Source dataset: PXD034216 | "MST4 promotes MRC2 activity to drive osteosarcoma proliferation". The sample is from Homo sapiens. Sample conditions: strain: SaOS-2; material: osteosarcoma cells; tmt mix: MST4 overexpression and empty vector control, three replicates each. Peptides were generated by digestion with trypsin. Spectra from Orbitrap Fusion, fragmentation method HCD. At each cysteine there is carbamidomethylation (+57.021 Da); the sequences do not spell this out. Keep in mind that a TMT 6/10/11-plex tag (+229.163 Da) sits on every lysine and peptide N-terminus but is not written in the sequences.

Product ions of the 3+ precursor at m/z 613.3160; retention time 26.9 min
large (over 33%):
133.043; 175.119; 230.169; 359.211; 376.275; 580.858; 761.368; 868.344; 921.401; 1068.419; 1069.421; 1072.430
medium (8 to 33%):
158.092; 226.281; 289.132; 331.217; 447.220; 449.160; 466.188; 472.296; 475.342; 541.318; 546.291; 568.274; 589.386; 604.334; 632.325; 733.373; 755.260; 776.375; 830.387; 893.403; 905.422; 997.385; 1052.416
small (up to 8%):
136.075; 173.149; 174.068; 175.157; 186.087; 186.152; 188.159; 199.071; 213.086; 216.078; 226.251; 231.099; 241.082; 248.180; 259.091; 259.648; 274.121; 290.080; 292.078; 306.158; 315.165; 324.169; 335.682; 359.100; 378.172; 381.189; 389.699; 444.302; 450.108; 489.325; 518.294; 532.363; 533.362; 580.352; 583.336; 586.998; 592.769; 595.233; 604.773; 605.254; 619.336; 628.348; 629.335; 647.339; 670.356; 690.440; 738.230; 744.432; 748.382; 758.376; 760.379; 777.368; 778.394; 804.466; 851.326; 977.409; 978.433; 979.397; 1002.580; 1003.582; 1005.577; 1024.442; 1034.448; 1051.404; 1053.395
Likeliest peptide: GCVTEEENTNVK
Confidence: fairly high
Runners-up: none found
Modifications: only the fixed ones; Molecular formula: C70[13C]8H130N18[15N]2O28S; Monoisotopic mass: 1836.9293 Da; Explained intensity: 21%; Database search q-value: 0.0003; Protein match: Ral GTPase-activating protein subunit alpha-2 (RALGAPA2, Q2PPJ7); Species: Homo sapiens; Observed mass: 1836.926 Da; Order not fixed by the main ion series: G1-C2
Explained peaks: 133.043 -> imm(C(cam)); 230.169 -> whole tag; 376.275 -> y1; 447.220 -> b2; 475.342 -> y2; 518.294 -> a3; 546.291 -> b3; 589.386 -> y3; 629.335 -> b4-18; 647.339 -> b4; 690.440 -> y4; 748.382 -> a5; 758.376 -> b5-18; 776.375 -> b5; 804.466 -> y5; 905.422 -> b6; 1034.448 -> b7